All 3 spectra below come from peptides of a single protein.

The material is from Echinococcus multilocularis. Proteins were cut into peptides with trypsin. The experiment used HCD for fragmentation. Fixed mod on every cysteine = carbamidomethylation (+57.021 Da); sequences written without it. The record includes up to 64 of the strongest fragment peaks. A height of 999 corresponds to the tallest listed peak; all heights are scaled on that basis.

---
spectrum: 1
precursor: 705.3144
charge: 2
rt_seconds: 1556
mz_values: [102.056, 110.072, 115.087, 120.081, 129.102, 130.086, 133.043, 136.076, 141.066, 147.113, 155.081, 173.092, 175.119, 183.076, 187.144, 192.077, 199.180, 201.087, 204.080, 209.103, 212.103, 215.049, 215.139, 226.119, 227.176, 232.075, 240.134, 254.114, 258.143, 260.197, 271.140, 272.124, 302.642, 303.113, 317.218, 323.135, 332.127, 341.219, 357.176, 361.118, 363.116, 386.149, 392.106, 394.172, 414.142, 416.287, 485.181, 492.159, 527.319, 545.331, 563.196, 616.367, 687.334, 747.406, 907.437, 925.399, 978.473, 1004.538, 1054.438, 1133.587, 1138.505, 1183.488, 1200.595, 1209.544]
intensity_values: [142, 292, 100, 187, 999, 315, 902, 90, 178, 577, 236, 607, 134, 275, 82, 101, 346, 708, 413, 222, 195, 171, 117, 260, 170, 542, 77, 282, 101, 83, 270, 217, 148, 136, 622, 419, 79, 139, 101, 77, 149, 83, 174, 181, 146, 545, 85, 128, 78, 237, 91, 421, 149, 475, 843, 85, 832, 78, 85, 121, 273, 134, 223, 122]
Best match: EAACACMAEVGIK
Match confidence: 0.99
Identified fragments: a1 102.056 | y1-H2O 129.102 | y1-NH3 130.086 | immonium C(cam) 133.043 | y1 147.113 | a2 173.092 | b2-H2O 183.076 | b2 201.087 | internal AC-CO 204.080 | internal AC 232.075 | b3-H2O 254.114 | y2 260.197 | b3 272.124 | internal AAC 303.113 | y3 317.218 | internal MAE 332.127 | internal AEVG 357.176 | internal ACM 363.116 | internal CAC 392.106 | b4-H2O 414.142 | y4 416.287 | b5-H2O 485.181 | internal CMAE 492.159 | y5-H2O 527.319 | y5 545.331 | y6 616.367 | y7 747.406 | y8 907.437 | y9 978.473 | y10 1138.505 | y11 1209.544

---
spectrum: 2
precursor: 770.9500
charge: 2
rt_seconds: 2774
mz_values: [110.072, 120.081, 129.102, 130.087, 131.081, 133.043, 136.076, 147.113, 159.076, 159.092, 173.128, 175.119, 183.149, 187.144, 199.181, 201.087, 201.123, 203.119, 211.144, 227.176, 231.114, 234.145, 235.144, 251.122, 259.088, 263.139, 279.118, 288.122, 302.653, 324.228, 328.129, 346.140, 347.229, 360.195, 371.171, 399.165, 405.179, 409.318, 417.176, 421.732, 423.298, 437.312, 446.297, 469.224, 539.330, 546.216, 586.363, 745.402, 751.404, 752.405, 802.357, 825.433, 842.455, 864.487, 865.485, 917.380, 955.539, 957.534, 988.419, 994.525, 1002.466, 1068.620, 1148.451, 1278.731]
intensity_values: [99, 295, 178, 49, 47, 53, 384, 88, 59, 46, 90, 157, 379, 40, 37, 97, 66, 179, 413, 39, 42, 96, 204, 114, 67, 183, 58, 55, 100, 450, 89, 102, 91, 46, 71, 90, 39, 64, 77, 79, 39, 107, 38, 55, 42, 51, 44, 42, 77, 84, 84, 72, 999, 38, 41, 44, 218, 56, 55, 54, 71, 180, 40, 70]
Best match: VYPILLPPLCLSR
Match confidence: 0.99
Identified fragments: immonium C(cam) 133.043 | immonium Y 136.076 | y1 175.119 | a2 235.144 | b2 263.139 | internal PIL 324.228 | b3 360.195 | y7^2 421.732 | internal PILL 437.312 | b5 586.363 | y6 745.402 | y7-NH3 825.433 | y7 842.455 | y8 955.539 | y9 1068.620

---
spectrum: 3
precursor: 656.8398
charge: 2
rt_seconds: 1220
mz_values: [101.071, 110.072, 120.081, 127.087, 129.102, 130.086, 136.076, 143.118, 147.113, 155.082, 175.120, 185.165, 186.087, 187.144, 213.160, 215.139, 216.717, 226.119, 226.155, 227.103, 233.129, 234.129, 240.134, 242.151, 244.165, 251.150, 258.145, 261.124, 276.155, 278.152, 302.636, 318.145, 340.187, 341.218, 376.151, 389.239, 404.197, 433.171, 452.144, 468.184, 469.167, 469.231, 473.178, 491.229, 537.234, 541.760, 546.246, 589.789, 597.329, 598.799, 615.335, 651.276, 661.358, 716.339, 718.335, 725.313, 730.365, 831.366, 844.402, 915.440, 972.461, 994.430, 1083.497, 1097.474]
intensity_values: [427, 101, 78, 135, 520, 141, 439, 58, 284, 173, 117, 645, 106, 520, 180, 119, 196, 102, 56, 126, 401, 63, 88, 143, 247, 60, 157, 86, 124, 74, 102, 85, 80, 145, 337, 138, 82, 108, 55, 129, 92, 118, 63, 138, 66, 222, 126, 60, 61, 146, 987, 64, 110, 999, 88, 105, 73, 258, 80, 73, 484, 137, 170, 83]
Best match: VLQGANDPELEK
Match confidence: 0.99
Identified fragments: immonium Q 101.071 | y1-H2O 129.102 | y1-NH3 130.086 | y1 147.113 | a2 185.165 | b2 213.160 | y2-H2O 258.145 | y2 276.155 | internal PEL 340.187 | b3 341.218 | y3 389.239 | internal PELE 469.231 | y10-H2O^2 541.760 | y5-H2O 597.329 | y5 615.335 | y6 730.365 | y7 844.402 | y8 915.440 | y9 972.461 | y10-NH3 1083.497
Probably co-isolated: YGPYDPQSCPK, charge 2, m/z 656.29; its peaks: y2 244.165 | b3 318.145 | y3 404.197 | y4 491.229 | y6 716.339 | y7 831.366 | y8 994.430

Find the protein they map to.
Armadillo type fold (EmuJ_000222600, A0A087W110).

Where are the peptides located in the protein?
VYPILLPPLCLSR (296-308), EAACACMAEVGIK (359-371), VLQGANDPELEK (453-464).

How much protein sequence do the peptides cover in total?
Residues covered: 38; residues in the protein: 678; coverage: 6%.